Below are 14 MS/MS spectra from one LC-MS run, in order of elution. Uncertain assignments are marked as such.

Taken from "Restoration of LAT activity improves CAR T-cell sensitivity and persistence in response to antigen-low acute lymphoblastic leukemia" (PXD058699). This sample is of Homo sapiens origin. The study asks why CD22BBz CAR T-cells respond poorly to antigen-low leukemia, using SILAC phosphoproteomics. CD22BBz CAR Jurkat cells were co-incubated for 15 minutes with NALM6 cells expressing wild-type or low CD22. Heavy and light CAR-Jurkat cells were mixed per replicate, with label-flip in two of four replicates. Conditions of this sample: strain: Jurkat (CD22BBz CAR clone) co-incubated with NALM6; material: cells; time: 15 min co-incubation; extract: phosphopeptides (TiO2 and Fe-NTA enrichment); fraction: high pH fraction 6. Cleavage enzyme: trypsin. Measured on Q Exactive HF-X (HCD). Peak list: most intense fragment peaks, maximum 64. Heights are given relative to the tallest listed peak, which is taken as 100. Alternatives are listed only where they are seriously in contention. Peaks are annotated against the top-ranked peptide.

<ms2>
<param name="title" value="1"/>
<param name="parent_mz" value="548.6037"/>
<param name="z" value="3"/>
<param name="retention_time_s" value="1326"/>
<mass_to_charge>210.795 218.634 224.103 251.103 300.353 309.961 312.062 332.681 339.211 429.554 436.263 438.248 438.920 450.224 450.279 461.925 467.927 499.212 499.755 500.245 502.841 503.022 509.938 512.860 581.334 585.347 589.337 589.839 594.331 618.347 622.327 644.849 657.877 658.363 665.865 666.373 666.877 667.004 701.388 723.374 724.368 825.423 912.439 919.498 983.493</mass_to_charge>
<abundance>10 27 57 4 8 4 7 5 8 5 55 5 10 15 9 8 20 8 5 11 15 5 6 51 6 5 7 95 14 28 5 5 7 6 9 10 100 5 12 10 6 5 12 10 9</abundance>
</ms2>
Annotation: 218.63 y4++; 312.06 b3; 339.21 y3; 436.26 y4; 585.35 internal-PR[Label:13C(6)]PVE; 589.84 y11++; 594.33 y6; 618.35 y12++; 657.88 y13-H2O++; 658.36 y13-NH3++; 666.88 y13++; 701.39 y14-H3PO4++; 723.37 y7; 919.50 y9
Potential peptides:
1) GSS[Phospho]PGPR[Label:13C(6)]PVEGTPASR[Label:13C(6)] (confidence 0.95)
Precursor mass error: +1.6 ppm

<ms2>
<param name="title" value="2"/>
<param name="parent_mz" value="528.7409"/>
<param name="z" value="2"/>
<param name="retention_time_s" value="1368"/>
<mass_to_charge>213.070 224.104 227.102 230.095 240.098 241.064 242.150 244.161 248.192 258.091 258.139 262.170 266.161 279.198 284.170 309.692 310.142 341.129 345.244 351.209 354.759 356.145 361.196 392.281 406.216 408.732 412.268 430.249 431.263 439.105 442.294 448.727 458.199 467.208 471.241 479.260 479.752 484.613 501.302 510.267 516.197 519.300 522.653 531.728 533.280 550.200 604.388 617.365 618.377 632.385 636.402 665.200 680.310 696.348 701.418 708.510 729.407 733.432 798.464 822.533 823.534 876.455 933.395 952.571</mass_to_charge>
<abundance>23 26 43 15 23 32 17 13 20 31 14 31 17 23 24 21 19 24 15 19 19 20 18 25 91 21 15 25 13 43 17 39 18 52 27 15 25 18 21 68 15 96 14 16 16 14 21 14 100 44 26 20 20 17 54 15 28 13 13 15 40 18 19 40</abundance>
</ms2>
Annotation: 230.10 a2; 258.09 b2; 262.17 y2-NH3; 279.20 y2; 309.69 y5++; 341.13 b3-H3PO4; 351.21 y6-H3PO4++; 392.28 y3; 439.11 b3; 448.73 y7++; 479.75 prec-H3PO4++; 618.38 y5; 665.20 b5; 680.31 b6-H3PO4; 701.42 y6-H3PO4; 798.46 y7-H3PO4
Potential peptides:
1) C[Carbamidomethyl]PT[Phospho]PEIQK[Label:2H(4)] (confidence 0.99)
Precursor mass error: +1.1 ppm

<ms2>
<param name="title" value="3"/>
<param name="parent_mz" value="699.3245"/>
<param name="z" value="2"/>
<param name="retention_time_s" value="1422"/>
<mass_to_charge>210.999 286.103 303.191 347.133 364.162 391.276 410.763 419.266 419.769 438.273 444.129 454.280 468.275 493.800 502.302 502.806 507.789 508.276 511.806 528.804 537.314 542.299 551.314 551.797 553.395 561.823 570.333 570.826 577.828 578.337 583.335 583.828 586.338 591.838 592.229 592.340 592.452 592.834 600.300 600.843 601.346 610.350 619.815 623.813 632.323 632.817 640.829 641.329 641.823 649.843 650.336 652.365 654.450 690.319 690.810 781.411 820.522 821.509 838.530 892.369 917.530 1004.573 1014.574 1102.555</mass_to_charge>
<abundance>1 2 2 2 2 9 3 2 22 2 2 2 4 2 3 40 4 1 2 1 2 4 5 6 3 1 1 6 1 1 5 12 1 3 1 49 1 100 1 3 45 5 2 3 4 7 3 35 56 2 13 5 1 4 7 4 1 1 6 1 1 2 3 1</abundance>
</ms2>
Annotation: 391.28 y3; 410.76 y7-H2O++; 419.77 y7++; 454.28 y8-H3PO4++; 502.81 y9-H3PO4++; 551.80 y9++; 553.40 y4; 650.34 prec-H3PO4++; 654.45 y5; 690.32 prec-H2O++; 690.81 prec-NH3++; 820.52 y7-H2O; 821.51 y7-NH3; 838.53 y7
Potential peptides:
1) QS[Phospho]PS[Phospho]PSTR[Label:13C(6)]PIR[Label:13C(6)] (confidence 0.99)
Precursor mass error: +2.9 ppm

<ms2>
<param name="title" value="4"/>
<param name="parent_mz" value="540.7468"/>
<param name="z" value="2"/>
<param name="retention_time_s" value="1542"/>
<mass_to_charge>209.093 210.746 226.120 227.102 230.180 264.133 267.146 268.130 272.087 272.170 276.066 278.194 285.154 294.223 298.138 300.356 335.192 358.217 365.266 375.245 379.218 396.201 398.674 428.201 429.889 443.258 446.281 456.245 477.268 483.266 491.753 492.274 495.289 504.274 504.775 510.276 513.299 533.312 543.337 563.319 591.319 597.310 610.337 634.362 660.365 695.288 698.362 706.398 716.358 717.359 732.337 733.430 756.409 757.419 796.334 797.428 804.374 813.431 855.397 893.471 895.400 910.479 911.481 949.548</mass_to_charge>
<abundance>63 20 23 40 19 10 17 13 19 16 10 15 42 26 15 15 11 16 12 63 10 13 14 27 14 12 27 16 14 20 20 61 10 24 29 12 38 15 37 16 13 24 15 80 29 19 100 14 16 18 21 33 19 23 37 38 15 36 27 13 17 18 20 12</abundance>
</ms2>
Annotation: 267.15 b3-H2O; 268.13 b3-NH3; 285.15 b3; 294.22 y2; 398.67 y6++; 491.75 prec-H3PO4++; 510.28 y4-H3PO4; 597.31 y5-H3PO4; 695.29 y5; 698.36 y6-H3PO4; 732.34 y6-CH4SO; 796.33 y6; 797.43 y7-H3PO4; 895.40 y7
Potential peptides:
1) NAVTSM[Oxidation]S[Phospho]IR[Label:13C(6)] (confidence 0.90)
2) NAVTS[Phospho]M[Oxidation]SIR[Label:13C(6)] (confidence 0.10)
These differ only in where the modification sits.
Precursor mass error: +1.2 ppm

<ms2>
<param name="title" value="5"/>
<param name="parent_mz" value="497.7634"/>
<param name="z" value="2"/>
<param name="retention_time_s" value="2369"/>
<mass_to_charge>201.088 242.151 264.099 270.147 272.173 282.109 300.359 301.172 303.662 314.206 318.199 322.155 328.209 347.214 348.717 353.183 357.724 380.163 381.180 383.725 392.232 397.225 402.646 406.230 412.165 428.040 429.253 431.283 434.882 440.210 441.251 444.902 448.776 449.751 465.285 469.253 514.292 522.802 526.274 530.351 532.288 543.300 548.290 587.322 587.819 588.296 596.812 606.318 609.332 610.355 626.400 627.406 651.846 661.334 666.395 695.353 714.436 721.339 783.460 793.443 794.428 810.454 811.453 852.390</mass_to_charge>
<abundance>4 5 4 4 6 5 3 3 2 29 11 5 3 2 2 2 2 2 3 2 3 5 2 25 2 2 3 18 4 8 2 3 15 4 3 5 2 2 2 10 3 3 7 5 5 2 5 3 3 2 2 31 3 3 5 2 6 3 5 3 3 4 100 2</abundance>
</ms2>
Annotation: 270.15 b3-H3PO4; 301.17 y2-NH3; 314.21 y5++; 318.20 y2; 348.72 y6-H2O++; 357.72 y6++; 392.23 y7-H3PO4++; 431.28 y3; 448.78 prec-H3PO4++; 530.35 y4; 627.41 y5; 714.44 y6; 783.46 y7-H3PO4
Potential peptides:
1) LS[Phospho]SPVLHR[Label:13C(6)] (confidence 0.90)
2) LSS[Phospho]PVLHR[Label:13C(6)] (confidence 0.10)
These differ only in where the modification sits.
Precursor mass error: +1.8 ppm

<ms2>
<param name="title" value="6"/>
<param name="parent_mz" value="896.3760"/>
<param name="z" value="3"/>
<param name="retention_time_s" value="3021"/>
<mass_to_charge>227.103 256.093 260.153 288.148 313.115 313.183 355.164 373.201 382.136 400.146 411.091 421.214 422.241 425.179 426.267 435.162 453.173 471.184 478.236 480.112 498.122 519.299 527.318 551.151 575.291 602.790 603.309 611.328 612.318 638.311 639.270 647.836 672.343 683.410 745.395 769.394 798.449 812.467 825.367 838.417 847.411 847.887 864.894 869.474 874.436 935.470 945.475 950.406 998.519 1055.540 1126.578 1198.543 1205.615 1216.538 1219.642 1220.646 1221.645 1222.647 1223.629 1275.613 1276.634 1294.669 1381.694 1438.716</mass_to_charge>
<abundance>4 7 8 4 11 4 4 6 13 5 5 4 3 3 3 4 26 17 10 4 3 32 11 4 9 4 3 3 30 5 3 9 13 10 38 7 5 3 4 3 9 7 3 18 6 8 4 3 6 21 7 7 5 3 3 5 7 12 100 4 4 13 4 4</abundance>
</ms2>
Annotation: 260.15 y5++; 288.15 b5++; 373.20 y7++; 421.21 b3; 478.24 b4; 519.30 y5; 575.29 b5; 602.79 b12-H3PO4++; 638.31 b13-H3PO4++; 672.34 b6; 745.40 y7; 769.39 b7; 874.44 y8; 935.47 b9-H3PO4; 945.48 y9; 1275.61 b13-H3PO4
Potential peptides:
1) R[Label:13C(6)]EEGPPPPS[Phospho]PDGASS[Phospho]DAEPEPPSGR[Label:13C(6)] (confidence 0.65)
2) R[Label:13C(6)]EEGPPPPS[Phospho]PDGAS[Phospho]SDAEPEPPSGR[Label:13C(6)] (confidence 0.30)
These differ only in where the modification sits.

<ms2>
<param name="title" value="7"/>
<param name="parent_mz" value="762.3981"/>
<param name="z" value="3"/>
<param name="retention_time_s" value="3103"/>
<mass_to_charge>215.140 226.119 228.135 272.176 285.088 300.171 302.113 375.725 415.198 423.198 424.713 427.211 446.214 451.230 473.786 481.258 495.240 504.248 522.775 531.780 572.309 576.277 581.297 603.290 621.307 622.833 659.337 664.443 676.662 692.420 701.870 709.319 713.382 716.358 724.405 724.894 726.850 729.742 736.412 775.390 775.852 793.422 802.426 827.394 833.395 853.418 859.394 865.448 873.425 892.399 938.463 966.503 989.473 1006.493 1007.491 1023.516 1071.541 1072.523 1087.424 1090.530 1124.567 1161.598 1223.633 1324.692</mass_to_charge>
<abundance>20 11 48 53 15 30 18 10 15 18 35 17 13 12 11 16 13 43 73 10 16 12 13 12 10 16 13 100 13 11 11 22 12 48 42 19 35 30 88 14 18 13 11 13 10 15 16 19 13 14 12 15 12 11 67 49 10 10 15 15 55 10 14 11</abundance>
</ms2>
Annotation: 375.73 b6-H3PO4++; 424.71 b6++; 481.26 b7++; 522.78 b8-H2O++; 531.78 b8++; 572.31 b9-H2O++; 622.83 b10-H2O++; 701.87 b12-H2O++; 716.36 b5-NH3; 729.74 prec-H3PO4+++; 736.41 y7; 775.39 b13++; 865.45 y8; 966.50 y9; 1006.49 y10-NH3; 1023.52 y10; 1124.57 y11; 1161.60 b9; 1223.63 y12; 1324.69 y13
Potential peptides:
1) R[Label:13C(6)]R[Label:13C(6)]S[Phospho]IQDLTVTGTEPGQVSSR[Label:13C(6)] (confidence 0.90)
Precursor mass error: +2.4 ppm

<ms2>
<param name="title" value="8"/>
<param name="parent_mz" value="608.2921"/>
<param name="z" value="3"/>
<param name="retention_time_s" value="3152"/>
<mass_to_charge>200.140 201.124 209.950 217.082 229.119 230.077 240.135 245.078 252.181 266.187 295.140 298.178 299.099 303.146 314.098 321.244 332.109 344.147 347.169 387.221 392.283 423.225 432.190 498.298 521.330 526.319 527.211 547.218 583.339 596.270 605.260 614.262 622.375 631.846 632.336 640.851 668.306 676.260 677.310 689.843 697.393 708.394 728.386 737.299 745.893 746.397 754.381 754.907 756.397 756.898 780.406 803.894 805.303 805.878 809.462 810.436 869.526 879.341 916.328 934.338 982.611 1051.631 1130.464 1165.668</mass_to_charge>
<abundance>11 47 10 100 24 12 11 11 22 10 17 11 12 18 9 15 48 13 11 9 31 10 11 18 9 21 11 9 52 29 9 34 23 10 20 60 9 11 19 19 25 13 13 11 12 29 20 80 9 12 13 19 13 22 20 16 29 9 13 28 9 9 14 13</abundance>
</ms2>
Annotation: 201.12 internal-DL-CO; 217.08 b2; 229.12 internal-DL; 230.08 internal-DN; 245.08 internal-ED; 314.10 b3-H2O; 321.24 y3; 332.11 b3; 344.15 internal-DLD; 392.28 y4; 521.33 y5; 526.32 y10-H3PO4++; 583.34 y11-H3PO4++; 622.38 y6; 632.34 y11++; 640.85 y12-H3PO4++; 689.84 y12++; 697.39 y13-H3PO4++; 746.40 y13++; 754.91 y14-H3PO4++; 803.89 y14++; 869.53 y8; 982.61 y9; 1051.63 y10-H3PO4; 1165.67 y11-H3PO4
Potential peptides:
1) SEDLDNS[Phospho]IDK[Label:2H(4)]TEAGIK[Label:2H(4)] (confidence 0.99)
Precursor mass error: +3.3 ppm

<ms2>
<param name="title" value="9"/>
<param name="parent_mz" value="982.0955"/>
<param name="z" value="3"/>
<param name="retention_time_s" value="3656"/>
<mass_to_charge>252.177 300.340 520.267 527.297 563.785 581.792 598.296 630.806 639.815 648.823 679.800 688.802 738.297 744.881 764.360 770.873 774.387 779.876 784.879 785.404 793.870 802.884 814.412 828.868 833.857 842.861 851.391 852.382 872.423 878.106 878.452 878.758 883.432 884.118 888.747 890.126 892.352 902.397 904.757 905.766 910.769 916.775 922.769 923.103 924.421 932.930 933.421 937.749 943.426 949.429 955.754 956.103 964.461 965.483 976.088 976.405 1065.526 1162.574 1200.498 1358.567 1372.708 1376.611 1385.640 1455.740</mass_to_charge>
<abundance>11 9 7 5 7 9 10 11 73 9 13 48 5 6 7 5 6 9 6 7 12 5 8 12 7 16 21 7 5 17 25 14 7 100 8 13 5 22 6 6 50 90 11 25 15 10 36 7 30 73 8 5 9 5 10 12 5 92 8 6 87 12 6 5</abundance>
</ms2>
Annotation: 520.27 b9-H3PO4++; 527.30 b4; 563.79 b10-H3PO4++; 581.79 y11++; 764.36 y7; 814.41 b7; 842.86 b14-H3PO4++; 851.39 y8; 883.43 b8-H3PO4; 949.43 prec-H3PO4+++; 976.09 prec-H2O+++; 1065.53 y10; 1162.57 y11; 1200.50 y21-H2O++; 1372.71 y13; 1455.74 y14-H3PO4
Potential peptides:
1) LREQGTES[Phospho]RSS[Phospho]T[Phospho]PLPTISSSAENTR (confidence 0.30)
2) LREQGTES[Phospho]RS[Phospho]ST[Phospho]PLPTISSSAENTR (confidence 0.25)
3) LREQGTESRS[Phospho]S[Phospho]T[Phospho]PLPTISSSAENTR (confidence 0.25)
4) LREQGTES[Phospho]RS[Phospho]S[Phospho]TPLPTISSSAENTR (confidence 0.05)
These differ only in where the modification sits.

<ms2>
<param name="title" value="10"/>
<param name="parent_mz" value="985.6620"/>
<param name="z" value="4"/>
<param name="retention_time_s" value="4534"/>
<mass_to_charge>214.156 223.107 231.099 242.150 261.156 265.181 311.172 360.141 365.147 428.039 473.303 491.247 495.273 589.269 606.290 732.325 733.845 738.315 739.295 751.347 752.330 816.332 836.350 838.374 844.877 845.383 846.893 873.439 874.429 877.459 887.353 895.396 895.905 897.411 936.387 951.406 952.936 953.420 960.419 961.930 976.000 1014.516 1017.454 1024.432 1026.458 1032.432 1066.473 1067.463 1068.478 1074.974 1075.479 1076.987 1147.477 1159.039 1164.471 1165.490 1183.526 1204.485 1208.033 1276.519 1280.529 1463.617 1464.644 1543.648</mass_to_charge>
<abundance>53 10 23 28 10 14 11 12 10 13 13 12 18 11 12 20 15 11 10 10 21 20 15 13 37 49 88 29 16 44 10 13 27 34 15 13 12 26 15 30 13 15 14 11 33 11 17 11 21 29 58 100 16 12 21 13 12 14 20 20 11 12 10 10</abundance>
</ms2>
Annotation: 214.16 a2; 231.10 internal-TE; 242.15 b2; 265.18 y2; 311.17 b3-H2O; 360.14 internal-TEE; 365.15 internal-SYN; 495.27 y4; 589.27 b5-NH3; 606.29 b5; 733.85 y13++; 751.35 y20+++; 752.33 b6-NH3; 838.37 b7-H3PO4; 846.89 y15++; 877.46 y8; 897.41 y16++; 952.94 y17-H2O++; 953.42 y17-NH3++; 961.93 y17++; 1014.52 y9; 1017.45 y18-H2O++; 1026.46 y18++; 1066.47 b9-H3PO4; 1068.48 y19-NH3++; 1076.99 y19++; 1164.47 b9; 1183.53 y21++; 1204.49 y30+++
Potential peptides:
1) QISYNYS[Phospho]DLDQS[Phospho]NVTEETPEGEEHHPVADTENK[Label:2H(4)] (confidence 0.90)
Precursor mass error: +5.2 ppm

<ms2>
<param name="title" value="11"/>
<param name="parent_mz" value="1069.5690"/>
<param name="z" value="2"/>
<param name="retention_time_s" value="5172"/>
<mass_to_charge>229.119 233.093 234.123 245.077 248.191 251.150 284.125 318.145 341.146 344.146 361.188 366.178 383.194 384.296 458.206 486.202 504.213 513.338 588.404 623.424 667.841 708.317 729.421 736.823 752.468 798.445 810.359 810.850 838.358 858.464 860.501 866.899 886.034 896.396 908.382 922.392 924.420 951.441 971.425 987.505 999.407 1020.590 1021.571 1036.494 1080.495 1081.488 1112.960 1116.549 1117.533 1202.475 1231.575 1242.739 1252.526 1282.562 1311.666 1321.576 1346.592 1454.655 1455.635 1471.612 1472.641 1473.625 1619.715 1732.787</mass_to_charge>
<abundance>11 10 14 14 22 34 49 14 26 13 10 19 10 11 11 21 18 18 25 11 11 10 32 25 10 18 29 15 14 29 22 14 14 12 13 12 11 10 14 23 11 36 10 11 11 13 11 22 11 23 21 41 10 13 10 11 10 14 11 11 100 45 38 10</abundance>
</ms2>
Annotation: no assignments
Potential peptides: no confident match

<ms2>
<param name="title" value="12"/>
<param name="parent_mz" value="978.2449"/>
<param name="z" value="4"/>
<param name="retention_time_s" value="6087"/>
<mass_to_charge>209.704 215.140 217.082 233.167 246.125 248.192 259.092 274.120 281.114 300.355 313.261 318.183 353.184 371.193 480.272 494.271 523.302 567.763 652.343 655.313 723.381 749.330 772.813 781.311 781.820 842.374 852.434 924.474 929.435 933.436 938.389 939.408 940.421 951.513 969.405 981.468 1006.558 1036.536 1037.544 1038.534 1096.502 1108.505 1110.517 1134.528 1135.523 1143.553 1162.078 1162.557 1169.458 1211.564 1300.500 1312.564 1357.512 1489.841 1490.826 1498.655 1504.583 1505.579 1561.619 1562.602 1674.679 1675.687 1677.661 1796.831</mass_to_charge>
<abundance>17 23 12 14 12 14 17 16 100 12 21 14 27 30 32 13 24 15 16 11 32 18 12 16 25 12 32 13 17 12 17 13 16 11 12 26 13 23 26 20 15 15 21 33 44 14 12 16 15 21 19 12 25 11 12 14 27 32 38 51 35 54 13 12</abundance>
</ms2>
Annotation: 215.14 a2; 313.26 y2; 353.18 b3-H2O; 371.19 b3; 749.33 y12++; 852.43 b8; 1162.08 y20-H3PO4++; 1162.56 y19++; 1489.84 b14
Potential peptides:
1) EIQISPSPK[Label:2H(4)]PHASLPPLPLYDQPPSS[Phospho]PYPS[Phospho]PDK[Label:2H(4)]R[Label:13C(6)] (confidence 0.15)
2) EIQISPSPK[Label:2H(4)]PHASLPPLPLYDQPPS[Phospho]S[Phospho]PYPSPDK[Label:2H(4)]R[Label:13C(6)] (confidence 0.05)
3) EIQISPSPK[Label:2H(4)]PHASLPPLPLYDQPPS[Phospho]SPYPS[Phospho]PDK[Label:2H(4)]R[Label:13C(6)] (confidence 0.05)
These differ only in where the modification sits.

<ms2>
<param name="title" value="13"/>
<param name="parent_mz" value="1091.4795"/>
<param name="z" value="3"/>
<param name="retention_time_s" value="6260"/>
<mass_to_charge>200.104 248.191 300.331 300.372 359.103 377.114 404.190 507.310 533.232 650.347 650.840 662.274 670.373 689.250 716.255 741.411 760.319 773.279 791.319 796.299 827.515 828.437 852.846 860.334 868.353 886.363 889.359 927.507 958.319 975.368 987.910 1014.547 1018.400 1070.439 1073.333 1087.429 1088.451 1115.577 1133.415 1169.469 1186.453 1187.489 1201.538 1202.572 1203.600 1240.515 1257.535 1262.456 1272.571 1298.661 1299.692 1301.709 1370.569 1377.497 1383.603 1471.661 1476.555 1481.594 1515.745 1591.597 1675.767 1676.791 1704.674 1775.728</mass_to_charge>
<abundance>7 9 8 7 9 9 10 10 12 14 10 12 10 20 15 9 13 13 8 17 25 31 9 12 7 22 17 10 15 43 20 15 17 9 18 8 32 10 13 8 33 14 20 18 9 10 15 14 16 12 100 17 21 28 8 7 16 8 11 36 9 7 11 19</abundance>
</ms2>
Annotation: 359.10 internal-EC[Carbamidomethyl]S-H2O; 377.11 internal-EC[Carbamidomethyl]S; 507.31 y4; 650.35 y12++; 670.37 y5; 716.26 b6-H3PO4; 741.41 y6; 773.28 b7-H3PO4; 828.44 y7; 886.36 b8-H3PO4; 927.51 y8; 1014.55 y9; 1087.43 b10-H3PO4; 1115.58 y10; 1257.54 b12-H3PO4; 1299.69 y12; 1515.75 y14; 1675.77 y15
Potential peptides:
1) IS[Phospho]DC[Carbamidomethyl]EEGLSNVALEC[Carbamidomethyl]SEPSTSVSAYDQLK[Label:2H(4)] (confidence 0.95)
Precursor mass error: +2.4 ppm

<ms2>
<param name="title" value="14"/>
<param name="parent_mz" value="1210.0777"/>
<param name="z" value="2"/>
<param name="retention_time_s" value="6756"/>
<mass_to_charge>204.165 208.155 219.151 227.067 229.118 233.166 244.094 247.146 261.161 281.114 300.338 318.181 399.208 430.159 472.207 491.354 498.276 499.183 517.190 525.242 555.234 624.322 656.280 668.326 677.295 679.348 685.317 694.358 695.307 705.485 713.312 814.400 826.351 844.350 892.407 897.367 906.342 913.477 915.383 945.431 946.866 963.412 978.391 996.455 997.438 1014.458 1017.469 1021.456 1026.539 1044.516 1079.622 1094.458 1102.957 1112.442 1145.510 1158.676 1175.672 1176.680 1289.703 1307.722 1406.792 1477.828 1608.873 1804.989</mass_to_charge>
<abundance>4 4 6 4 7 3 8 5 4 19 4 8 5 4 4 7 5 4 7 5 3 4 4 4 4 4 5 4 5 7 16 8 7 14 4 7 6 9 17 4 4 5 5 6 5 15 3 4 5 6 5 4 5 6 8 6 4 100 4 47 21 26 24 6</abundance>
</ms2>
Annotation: 399.21 internal-PVMA; 430.16 b5-H3PO4; 472.21 internal-PGTTD; 491.35 y4; 498.28 internal-PVMAV; 517.19 b6-H3PO4; 705.49 y6; 713.31 b8-H3PO4; 844.35 b9-H3PO4; 915.38 b10-H3PO4; 1014.46 b11-H3PO4; 1079.62 y10; 1112.44 b11; 1145.51 b12-H3PO4; 1158.68 y11-H2O; 1176.68 y11; 1289.70 y12-H2O; 1307.72 y12; 1406.79 y13; 1477.83 y14; 1608.87 y15; 1804.99 y17
Potential peptides:
1) S[Phospho]TSDGSPVMAVMPGTTDTIQVLK[Label:2H(4)] (confidence 0.45)
2) STSDGS[Phospho]PVMAVMPGTTDTIQVLK[Label:2H(4)] (confidence 0.30)
3) STS[Phospho]DGSPVMAVMPGTTDTIQVLK[Label:2H(4)] (confidence 0.10)
These differ only in where the modification sits.